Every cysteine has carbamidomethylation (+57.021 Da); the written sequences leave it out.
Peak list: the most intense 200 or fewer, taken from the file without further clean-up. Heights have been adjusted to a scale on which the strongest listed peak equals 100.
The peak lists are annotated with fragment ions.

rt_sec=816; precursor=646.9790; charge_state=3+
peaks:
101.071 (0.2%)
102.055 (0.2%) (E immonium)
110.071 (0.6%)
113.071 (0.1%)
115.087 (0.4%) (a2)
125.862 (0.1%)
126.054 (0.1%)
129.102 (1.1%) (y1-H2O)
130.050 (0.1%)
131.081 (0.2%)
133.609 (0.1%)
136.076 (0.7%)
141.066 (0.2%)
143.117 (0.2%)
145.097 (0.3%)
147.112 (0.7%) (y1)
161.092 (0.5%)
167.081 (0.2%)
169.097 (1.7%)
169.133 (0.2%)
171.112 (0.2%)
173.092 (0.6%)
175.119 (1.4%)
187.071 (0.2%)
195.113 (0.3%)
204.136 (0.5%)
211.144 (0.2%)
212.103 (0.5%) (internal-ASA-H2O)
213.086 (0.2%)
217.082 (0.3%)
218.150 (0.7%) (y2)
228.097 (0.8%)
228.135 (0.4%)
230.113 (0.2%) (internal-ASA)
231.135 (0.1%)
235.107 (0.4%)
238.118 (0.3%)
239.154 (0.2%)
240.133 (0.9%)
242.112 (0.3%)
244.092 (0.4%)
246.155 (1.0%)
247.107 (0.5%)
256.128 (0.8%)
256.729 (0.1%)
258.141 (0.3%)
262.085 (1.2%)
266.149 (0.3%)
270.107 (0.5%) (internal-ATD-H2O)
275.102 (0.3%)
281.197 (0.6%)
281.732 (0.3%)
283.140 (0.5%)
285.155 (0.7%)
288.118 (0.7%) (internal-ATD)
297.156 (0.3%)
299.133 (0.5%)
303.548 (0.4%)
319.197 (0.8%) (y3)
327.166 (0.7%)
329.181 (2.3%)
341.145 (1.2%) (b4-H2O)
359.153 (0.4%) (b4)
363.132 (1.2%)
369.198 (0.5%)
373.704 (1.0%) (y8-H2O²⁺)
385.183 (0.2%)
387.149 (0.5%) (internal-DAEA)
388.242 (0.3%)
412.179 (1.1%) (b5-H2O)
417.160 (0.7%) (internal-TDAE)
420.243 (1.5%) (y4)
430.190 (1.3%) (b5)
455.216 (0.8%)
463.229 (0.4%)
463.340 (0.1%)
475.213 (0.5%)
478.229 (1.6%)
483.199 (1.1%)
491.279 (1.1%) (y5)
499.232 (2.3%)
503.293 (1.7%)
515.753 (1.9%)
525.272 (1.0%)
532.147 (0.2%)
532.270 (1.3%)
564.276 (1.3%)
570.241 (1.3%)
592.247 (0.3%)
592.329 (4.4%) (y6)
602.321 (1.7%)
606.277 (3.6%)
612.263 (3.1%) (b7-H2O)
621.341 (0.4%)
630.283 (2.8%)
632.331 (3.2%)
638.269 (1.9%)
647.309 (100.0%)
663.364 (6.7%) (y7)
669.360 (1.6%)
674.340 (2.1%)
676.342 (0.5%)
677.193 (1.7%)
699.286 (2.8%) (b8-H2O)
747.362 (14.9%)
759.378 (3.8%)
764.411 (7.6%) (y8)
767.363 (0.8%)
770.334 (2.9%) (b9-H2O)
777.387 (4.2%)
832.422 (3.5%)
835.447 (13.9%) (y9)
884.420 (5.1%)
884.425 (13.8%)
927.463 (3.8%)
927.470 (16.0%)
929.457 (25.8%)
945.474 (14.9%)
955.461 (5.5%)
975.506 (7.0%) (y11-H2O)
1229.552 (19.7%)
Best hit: AATDAEASASASAATATATTAK
Estimated confidence: confident
Mods: none; Molecular formula: C77H131N23O35; Theoretical neutral mass: 1937.9178 Da; Precursor mass error: -1.4 ppm; Share of listed intensity explained: 18%; Cleavages seen: 11 of 21; From protein: Uncharacterized protein (CHLRE_06g296500v5, A8IPD5); Organism: Chlamydomonas reinhardtii; Precursor neutral mass: 1937.915 Da; Stretches of unproven order: A1-D4, E6-A13

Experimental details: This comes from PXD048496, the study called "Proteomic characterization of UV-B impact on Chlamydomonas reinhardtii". The sample was taken from Chlamydomonas reinhardtii. Sample details: material: cells, membrane-enriched pellet; treatment: control (UV-B blocked); time: 16 h; medium: High Salt Medium. Protease: trypsin. The data come from Q Exactive HF.